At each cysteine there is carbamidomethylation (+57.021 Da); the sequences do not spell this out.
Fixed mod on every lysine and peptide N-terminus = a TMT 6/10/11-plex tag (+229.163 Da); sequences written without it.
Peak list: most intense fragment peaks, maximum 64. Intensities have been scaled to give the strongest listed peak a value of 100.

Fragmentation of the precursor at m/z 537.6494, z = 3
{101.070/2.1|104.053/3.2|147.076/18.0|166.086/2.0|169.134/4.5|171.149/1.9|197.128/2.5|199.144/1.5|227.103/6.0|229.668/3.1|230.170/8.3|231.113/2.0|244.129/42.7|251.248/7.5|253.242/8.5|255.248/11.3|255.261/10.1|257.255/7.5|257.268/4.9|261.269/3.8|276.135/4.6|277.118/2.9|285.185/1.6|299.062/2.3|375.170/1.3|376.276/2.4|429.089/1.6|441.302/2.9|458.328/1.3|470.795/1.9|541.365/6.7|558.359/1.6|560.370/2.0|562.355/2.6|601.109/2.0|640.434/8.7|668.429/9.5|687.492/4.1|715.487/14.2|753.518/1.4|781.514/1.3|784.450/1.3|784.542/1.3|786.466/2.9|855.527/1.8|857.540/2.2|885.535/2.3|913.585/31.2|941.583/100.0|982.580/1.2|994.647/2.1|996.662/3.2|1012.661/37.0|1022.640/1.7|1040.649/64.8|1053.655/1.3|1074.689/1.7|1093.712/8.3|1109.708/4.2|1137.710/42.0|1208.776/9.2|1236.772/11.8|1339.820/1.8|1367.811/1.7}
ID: GAKPEVPVMPQ [almost certain]
Mods: only the fixed ones | Theoretical neutral mass: 1609.9267 Da | Mass error: -0.2 ppm | Share of listed intensity explained: 73% | Backbone bonds with an ion: 7 of 10 | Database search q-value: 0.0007 | Peptide ends: one end was not made by the enzyme
Assignments:
{101.070/2.1 Q immonium|104.053/3.2 M immonium|147.076/18.0 y1|166.086/2.0 n/a|169.134/4.5 internal-VP-CO|171.149/1.9 n/a|197.128/2.5 internal-VP|199.144/1.5 n/a|227.103/6.0 y2-NH3|229.668/3.1 n/a|230.170/8.3 whole tag|231.113/2.0 n/a|244.129/42.7 y2|251.248/7.5 n/a|253.242/8.5 n/a|255.248/11.3 n/a|255.261/10.1 n/a|257.255/7.5 n/a|257.268/4.9 n/a|261.269/3.8 n/a|276.135/4.6 n/a|277.118/2.9 n/a|285.185/1.6 n/a|299.062/2.3 n/a|375.170/1.3 y3|376.276/2.4 n/a|429.089/1.6 n/a|441.302/2.9 n/a|458.328/1.3 n/a|470.795/1.9 n/a|541.365/6.7 n/a|558.359/1.6 n/a|560.370/2.0 n/a|562.355/2.6 n/a|601.109/2.0 n/a|640.434/8.7 n/a|668.429/9.5 n/a|687.492/4.1 a3|715.487/14.2 b3|753.518/1.4 n/a|781.514/1.3 n/a|784.450/1.3 n/a|784.542/1.3 n/a|786.466/2.9 n/a|855.527/1.8 n/a|857.540/2.2 n/a|885.535/2.3 n/a|913.585/31.2 a5|941.583/100.0 b5|982.580/1.2 n/a|994.647/2.1 n/a|996.662/3.2 n/a|1012.661/37.0 a6|1022.640/1.7 b6-H2O|1040.649/64.8 b6|1053.655/1.3 n/a|1074.689/1.7 n/a|1093.712/8.3 n/a|1109.708/4.2 a7|1137.710/42.0 b7|1208.776/9.2 a8|1236.772/11.8 b8|1339.820/1.8 a9|1367.811/1.7 b9}

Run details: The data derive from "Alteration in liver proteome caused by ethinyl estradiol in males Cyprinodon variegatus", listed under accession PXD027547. Organism: Cyprinodon variegatus. The digestion used trypsin. The instrument in this experiment was LTQ Orbitrap Elite.